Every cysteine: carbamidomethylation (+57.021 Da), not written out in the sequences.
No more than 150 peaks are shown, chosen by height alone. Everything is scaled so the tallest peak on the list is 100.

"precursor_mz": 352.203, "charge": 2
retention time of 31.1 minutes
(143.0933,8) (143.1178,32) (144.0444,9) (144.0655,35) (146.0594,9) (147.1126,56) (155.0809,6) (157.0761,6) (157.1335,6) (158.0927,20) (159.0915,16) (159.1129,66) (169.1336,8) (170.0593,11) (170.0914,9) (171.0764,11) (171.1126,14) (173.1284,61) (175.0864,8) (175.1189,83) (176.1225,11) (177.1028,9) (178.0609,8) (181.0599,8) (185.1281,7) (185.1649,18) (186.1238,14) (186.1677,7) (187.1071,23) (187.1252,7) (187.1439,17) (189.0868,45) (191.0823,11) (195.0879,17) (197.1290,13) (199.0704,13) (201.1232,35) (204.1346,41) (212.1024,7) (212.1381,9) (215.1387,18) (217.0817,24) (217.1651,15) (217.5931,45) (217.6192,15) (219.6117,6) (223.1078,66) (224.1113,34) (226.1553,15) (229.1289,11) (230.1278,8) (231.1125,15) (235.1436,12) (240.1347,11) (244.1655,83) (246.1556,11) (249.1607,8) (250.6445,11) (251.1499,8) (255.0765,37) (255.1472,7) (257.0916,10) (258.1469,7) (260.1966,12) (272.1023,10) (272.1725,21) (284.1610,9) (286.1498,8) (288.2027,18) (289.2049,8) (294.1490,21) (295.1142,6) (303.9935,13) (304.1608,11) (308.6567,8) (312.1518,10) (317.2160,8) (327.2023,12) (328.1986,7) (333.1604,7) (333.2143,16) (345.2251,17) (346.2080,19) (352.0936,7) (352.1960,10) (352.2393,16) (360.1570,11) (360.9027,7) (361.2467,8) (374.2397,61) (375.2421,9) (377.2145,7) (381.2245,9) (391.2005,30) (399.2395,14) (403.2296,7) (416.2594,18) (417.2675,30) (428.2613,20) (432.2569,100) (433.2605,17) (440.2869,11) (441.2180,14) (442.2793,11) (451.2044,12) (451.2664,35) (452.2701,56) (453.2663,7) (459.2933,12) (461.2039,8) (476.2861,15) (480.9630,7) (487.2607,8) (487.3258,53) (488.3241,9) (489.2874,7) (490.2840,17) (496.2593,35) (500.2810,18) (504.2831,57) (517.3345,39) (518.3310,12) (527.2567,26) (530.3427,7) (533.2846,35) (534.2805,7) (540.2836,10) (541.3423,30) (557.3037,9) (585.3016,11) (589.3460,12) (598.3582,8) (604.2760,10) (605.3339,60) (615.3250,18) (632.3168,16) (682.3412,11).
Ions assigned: 147.1126 -> y1 +K | 204.1346 -> y2 +G | 317.2160 -> y3 +I | 374.2397 -> y4 +G | 487.3258 -> y5 +L | 244.1655 -> y5^2+ | 217.0817 -> b2 +DT | 186.1238 -> y2-H2O | 187.1071 -> y2-NH3 | 199.0704 -> b2-H2O | 312.1518 -> b3-H2O | 189.0868 -> a2 | 375.2421 -> y4 iso1
Proposed peptides: {"DTLGIGK": 0.75, "something unlisted": 0.25}
Measured neutral mass: 702.391 Da

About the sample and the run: Sample: Bos taurus. Sample details: material: testes parenchyma. The digestion used trypsin. The fragmentation method was HCD, and the measurements were made on Q Exactive.